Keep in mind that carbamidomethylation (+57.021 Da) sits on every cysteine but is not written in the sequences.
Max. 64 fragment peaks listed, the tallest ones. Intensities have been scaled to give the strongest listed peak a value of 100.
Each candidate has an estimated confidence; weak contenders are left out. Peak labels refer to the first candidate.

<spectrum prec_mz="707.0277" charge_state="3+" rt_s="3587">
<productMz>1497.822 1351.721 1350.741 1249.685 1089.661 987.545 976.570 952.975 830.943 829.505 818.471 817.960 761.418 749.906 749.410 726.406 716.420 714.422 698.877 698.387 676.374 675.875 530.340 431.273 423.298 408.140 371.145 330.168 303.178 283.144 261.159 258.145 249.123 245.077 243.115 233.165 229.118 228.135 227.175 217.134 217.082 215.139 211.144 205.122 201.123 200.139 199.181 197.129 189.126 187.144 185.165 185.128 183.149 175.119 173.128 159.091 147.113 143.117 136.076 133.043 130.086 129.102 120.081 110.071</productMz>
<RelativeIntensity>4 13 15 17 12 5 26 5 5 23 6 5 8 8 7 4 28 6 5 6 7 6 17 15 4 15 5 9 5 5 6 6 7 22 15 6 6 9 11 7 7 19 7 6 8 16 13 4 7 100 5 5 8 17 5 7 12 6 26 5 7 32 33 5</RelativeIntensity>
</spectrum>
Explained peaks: y1 +R (175.12), y2 +Q (303.18), y3 +K (431.27), y4 +V (530.34), y5 +W (716.42), y6 +L (829.51), y7 +F (976.57), y8 +L (1089.66), y9 +C (1249.69), y10 +T (1350.74), y10++ (675.88), y11 +F (1497.82), y11++ (749.41), y12++ +Y (830.94), y14++ +DE (952.98), b2 +TL (215.14), b3 +D (330.17), b2-H2O (197.13), a2 (187.14), internal LD-CO (201.12), internal DE-CO (217.08), internal LD (229.12), internal LF-CO (233.17), internal DE (245.08), internal FT (249.12), internal LF (261.16), internal DEY (408.14), imm F (120.08), imm C(cam) (133.04), imm Y (136.08), imm W (159.09), y10++ isotope (676.37), y11++ isotope (749.91)
Leading candidate: TLDEYFTCLFLWVKQR
Chance of being right: 99%
Could also be: none found
Molecular formula: C100H147N23O26S
Mass error: +0.2 ppm
Share of listed intensity explained: 66%
Observed mass: 2118.061 Da
Order not shown by the fragments: T1-L2

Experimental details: The spectra were recorded with HCD fragmentation. Source: synthetic peptides.